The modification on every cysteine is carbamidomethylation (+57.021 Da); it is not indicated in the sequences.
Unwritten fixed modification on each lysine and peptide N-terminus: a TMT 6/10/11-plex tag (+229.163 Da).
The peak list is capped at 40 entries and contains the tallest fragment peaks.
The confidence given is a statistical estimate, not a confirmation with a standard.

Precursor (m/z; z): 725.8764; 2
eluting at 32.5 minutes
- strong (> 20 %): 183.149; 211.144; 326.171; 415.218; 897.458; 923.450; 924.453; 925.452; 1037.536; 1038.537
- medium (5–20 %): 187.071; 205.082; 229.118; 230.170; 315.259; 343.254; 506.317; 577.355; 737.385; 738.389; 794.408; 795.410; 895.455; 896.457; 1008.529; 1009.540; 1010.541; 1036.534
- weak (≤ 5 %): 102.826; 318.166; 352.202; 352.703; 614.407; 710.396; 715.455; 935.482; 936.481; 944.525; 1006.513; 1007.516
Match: IYACGELPLDA
Estimated probability: 99%
Molecular formula: C62[13C]4H104N13[15N]O20S
Calculated monoisotopic mass: 1449.7377 Da
Mass error: +0.4 ppm
Bond coverage: 9 of 10
Neutral mass: 1449.738 Da
Fragment annotation:
923.450: b6
326.171: internal PLD
415.218: y4
343.254: b1
577.355: b3
506.317: b2
794.408: b5
230.170: whole tag
895.455: a6
1036.534: b7
737.385: b4
315.259: a1
187.071: y2-18
205.082: y2
318.166: y3
Probably co-isolated: LTGITGGDQVAAAMGIYGPR [z=3] - b4 614.407, b5 715.455, y9 935.482, b8 944.525, y10 1006.513

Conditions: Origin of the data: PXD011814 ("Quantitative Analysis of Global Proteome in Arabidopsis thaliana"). The sample material stems from Arabidopsis thaliana. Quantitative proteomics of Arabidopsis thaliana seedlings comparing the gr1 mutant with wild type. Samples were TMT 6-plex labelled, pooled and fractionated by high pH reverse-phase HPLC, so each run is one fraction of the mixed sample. Sample details: material: seedling. Protein digestion was performed with trypsin. Acquired on Q Exactive with HCD.